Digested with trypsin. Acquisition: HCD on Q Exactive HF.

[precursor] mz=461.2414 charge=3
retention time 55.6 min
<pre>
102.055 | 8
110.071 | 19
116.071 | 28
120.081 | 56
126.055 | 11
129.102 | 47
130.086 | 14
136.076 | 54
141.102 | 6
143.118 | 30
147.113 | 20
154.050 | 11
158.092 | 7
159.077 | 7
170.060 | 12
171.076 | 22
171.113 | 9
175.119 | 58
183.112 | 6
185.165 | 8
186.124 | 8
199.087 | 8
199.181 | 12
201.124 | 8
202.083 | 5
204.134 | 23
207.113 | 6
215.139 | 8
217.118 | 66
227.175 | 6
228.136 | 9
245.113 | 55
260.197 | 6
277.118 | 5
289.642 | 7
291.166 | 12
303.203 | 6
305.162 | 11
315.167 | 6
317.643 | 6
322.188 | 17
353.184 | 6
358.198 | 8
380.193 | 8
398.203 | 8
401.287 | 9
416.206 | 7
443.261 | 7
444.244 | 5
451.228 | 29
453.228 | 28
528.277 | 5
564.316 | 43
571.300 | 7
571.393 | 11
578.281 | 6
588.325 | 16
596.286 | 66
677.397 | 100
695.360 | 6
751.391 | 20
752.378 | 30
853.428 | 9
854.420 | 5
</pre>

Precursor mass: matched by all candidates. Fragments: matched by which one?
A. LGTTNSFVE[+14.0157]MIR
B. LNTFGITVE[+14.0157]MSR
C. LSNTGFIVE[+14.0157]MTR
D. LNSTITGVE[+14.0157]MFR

It is D, LNSTITGVE[+14.0157]MFR. The matched b and y ions number 2 for A, 2 for B, 4 for C and 9 for D.

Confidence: 0.90
Ion assignments: 120.081 is imm(F) | 158.092 is y1-NH3 | 175.119 is y1 | 228.136 is b2 | 289.642 is y4-H2O^2+ | 305.162 is y2-NH3 | 315.167 is b3 | 322.188 is y2 | 398.203 is b4-H2O | 453.228 is y3 | 578.281 is y4-H2O | 596.286 is y4 | 695.360 is y5 | 752.378 is y6 | 853.428 is y7